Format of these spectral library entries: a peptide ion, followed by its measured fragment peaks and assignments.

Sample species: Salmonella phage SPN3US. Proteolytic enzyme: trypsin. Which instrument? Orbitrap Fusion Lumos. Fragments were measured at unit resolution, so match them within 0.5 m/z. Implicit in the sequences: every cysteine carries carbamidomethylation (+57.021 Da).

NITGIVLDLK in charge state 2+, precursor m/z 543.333
129.26|0.05
141.09|0.05
143.16|0.03
147.17|0.03 = y1
155.19|0.10
171.19|0.03
183.11|0.18
184.12|0.04
185.13|0.03
187.24|0.03
199.15|0.02
200.11|1.00 = a2
201.18|0.03
211.10|0.09 = b2-NH3
212.24|0.02
213.27|0.03
215.17|0.04
227.38|0.03
228.11|0.19 = b2
229.12|0.02
243.24|0.03 = y2-NH3
244.17|0.03
260.26|0.13 = y2
272.19|0.08
283.19|0.02
295.17|0.02
312.28|0.03 = b3-NH3
328.21|0.05
329.12|0.07 = b3
343.23|0.03
368.21|0.02 = b4-H2O
371.19|0.06
375.28|0.11 = y3
383.41|0.02
386.35|0.03 = b4
395.23|0.03
413.21|0.03
430.30|0.02
458.23|0.07
470.32|0.02 = y4-H2O
488.33|0.11 = y4
498.25|0.04
515.31|0.02
525.27|0.04
534.45|0.03
540.39|0.02
541.28|0.02
581.33|0.03 = b6-NH3
587.40|0.11 = y5
599.38|0.10
694.60|0.02
700.62|0.05
703.45|0.04
704.40|0.07
705.44|0.11
712.40|0.03
757.49|0.21 = y7
758.44|0.03 = y7 13C
817.50|0.03
818.45|0.05
858.51|0.69 = y8
859.43|0.06 = y8 13C
915.55|0.04
981.66|0.07
Estimated confidence: near certain, 99%

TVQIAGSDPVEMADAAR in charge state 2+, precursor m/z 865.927
101.09|0.15
110.08|0.22
120.11|0.35
129.05|0.18
130.15|0.13
136.13|0.28
173.09|0.41 = a2
175.12|0.32 = y1
185.15|0.11
187.13|0.15
197.14|0.13
201.07|0.33 = b2
214.09|0.28
215.20|0.40
217.18|0.14
228.13|0.16 = y2-H2O
242.17|0.19
243.09|0.31
245.15|0.13
249.13|0.23
261.11|0.13
262.18|0.14
277.15|0.24
278.06|0.13
289.25|0.12
300.08|0.13 = y3-NH3
316.25|0.21
317.10|0.28 = y3
318.18|0.15
329.17|0.67 = b3
347.20|0.12
358.11|0.21
376.15|0.28
418.19|0.28
419.22|0.17
429.22|0.16
442.33|0.14 = b4
447.05|0.21
475.12|0.12
533.12|0.17
534.19|0.14
594.21|0.42
634.37|0.16 = y6
693.36|0.23
748.30|0.12
749.37|0.16
833.83|0.14
836.33|0.27
861.34|0.12
862.38|0.29 = y8
863.41|0.11 = y8 13C
937.37|0.55
959.34|1.00 = y9
975.43|0.19
976.47|0.14
994.39|0.12
998.51|0.46
1008.40|0.51
1138.54|0.24
1139.47|0.19
1156.61|0.17
1171.35|0.23
1218.50|0.33 = y12
1289.46|0.28 = y13
Estimated confidence: near certain, 99%

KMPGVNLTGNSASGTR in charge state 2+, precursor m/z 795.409
104.03|0.08 = imm M
112.06|0.08
129.11|0.31
130.15|0.07
147.13|0.08
155.18|0.08
171.19|0.07
175.22|0.16 = y1
199.22|0.15
201.21|0.12
212.15|0.08
229.20|0.07
254.24|0.10
260.25|0.09 = b2
355.19|0.08
368.31|0.06
389.21|0.07
432.25|0.11
481.32|0.09
535.37|0.11
536.25|0.10
539.56|0.07 = y11²⁺
577.32|0.09
582.12|0.07
604.20|0.07
608.66|0.07
639.27|0.12
649.22|0.09
657.55|0.08
664.34|0.10
665.85|1.00 = y14²⁺
680.33|0.11
681.34|0.16
682.32|0.11
687.14|0.09
689.31|0.13
696.57|0.11
710.36|0.10
718.41|0.07
721.19|0.08
722.28|0.07
728.62|0.10
729.82|0.48
731.43|0.35 = y15²⁺
733.65|0.07
735.37|0.08
741.51|0.10
743.56|0.07
744.88|0.09
745.98|0.11
749.38|0.16 = y8
751.36|0.13
763.33|0.15
773.47|0.07
777.38|0.36
778.34|0.15
786.52|0.33 = precursor-H2O²⁺
819.30|0.10
850.47|0.26 = y9
864.55|0.09
963.48|0.08 = y10
1077.60|0.20 = y11
1277.68|0.09
1330.64|0.06 = y14
Estimated confidence: near certain, 99%

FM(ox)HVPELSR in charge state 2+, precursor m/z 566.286
106.06|0.04
110.14|0.10 = imm H
120.15|0.10
129.20|0.04
159.11|0.03
171.16|0.06
173.17|0.05
175.19|0.09 = y1
177.13|0.04
181.09|0.07
185.25|0.05
187.16|0.04
199.25|0.08
201.12|0.29
203.13|0.05
209.18|0.13
214.11|0.21
229.18|0.08
231.24|0.06
237.15|0.17
240.14|0.06
245.25|0.04 = y2-NH3
252.15|0.05
285.17|0.04
295.21|0.06 = b2
340.32|0.04
345.18|0.04
350.23|0.04
357.18|0.08
368.19|0.19
375.21|0.19 = y3
376.26|0.04 = y3 13C
402.27|0.05
412.28|0.08
414.32|0.05
419.36|0.18 = y7²⁺
432.24|0.18 = b3
439.22|0.06
440.25|0.04
446.09|0.04
458.21|0.03
460.78|0.05
467.24|0.08
492.83|0.05 = y8²⁺
502.34|0.05
503.23|0.08
516.68|0.05
525.72|0.04
529.27|0.05
531.30|0.10 = b4
534.36|0.19
538.35|0.04
548.39|0.07
557.42|0.08 = precursor-H2O²⁺
584.33|0.06 = y5-NH3
601.39|1.00 = y5
602.44|0.05 = y5 13C
700.45|0.24 = y6
757.36|0.06 = b6
771.48|0.04
774.52|0.04
775.49|0.09
837.55|0.37 = y7
874.59|0.04
Estimated confidence: near certain, 99%